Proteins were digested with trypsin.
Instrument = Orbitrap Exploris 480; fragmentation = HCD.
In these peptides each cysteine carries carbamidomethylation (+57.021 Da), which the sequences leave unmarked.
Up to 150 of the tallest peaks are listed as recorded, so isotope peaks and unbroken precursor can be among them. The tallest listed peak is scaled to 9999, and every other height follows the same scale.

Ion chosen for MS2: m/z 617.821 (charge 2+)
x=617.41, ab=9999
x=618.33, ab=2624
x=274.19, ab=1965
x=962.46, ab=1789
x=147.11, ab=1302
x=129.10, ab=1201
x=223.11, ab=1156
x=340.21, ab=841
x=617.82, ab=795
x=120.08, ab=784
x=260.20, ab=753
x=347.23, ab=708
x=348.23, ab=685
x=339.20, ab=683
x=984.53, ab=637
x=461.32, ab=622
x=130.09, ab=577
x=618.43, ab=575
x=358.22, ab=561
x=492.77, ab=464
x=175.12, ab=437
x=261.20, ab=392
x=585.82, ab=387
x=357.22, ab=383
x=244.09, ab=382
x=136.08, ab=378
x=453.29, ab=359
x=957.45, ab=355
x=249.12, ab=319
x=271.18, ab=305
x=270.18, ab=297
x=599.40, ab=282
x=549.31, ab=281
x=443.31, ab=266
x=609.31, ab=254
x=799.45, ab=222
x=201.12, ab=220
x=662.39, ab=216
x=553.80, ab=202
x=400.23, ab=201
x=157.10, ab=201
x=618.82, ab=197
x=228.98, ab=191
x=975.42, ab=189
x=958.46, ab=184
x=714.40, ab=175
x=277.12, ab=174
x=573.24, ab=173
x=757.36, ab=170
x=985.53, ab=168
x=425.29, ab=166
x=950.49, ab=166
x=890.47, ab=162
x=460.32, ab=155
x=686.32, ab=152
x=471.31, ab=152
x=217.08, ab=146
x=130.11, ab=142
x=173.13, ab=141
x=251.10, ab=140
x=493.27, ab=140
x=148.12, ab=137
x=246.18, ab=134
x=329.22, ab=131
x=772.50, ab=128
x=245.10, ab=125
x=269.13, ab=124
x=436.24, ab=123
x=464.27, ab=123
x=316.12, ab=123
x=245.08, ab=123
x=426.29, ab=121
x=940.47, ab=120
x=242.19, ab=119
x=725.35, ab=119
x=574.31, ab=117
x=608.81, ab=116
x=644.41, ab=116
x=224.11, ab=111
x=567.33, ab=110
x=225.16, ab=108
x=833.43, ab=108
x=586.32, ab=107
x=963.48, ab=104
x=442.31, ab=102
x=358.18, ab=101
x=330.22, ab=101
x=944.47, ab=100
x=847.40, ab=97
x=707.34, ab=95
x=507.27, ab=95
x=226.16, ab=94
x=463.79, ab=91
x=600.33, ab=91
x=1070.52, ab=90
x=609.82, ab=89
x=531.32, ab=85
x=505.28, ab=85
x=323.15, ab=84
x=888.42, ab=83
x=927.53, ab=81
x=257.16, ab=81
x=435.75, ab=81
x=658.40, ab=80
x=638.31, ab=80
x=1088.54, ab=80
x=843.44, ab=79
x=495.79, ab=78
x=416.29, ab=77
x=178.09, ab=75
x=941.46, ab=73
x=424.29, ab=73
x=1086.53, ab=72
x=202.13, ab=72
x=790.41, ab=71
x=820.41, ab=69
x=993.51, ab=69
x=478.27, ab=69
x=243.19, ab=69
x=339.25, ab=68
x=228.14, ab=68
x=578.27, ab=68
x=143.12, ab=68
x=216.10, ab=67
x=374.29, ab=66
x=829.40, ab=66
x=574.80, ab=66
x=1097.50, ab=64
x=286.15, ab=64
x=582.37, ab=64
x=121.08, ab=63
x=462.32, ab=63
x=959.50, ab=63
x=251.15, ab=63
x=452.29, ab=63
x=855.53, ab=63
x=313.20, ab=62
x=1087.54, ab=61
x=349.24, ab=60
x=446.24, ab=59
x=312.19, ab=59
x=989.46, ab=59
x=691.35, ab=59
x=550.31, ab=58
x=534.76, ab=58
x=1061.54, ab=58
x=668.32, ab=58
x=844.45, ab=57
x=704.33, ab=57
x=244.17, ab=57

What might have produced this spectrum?
SYGGAHIAMSIK, probability 90%

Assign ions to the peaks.
y1	147.11
y2	260.20
y3	347.23
y4	478.27
y5	549.31
y6	662.39
y7	799.45
y7++	400.23
y8++	435.75
y9	927.53
y10	984.53
y10++	492.77
y11++	574.31
b2	251.10
b6	573.24
b7	686.32
b8	757.36
b9	888.42
b10	975.42
y1-H2O	129.10
y1-NH3	130.09
y2-H2O	242.19
y3-H2O	329.22
b7-H2O	668.32
b11-H2O	1070.52
a2	223.11
parent-H2O++	608.81
parent-NH3++	609.31
parent++	617.82
int. GGAH	323.15
imm(Y)	136.08
y1-H2O M+1	130.11
y1 M+1	148.12
a2 M+1	224.11
y10++ M+1	493.27
y5 M+1	550.31
y11++ M+1	574.80
parent-NH3++ M+1	609.82
y10 M+1	985.53

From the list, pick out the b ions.
b2, b6, b7, b8, b9 and b10.

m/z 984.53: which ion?
m/z 984.53 is y10: the last 10 residues (GGAHIAMSIK), charge 1+.

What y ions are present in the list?
y1, y2, y3, y4, y5, y6, y7, y8, y9, y10 and y11.

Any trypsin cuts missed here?
The peptide contains none.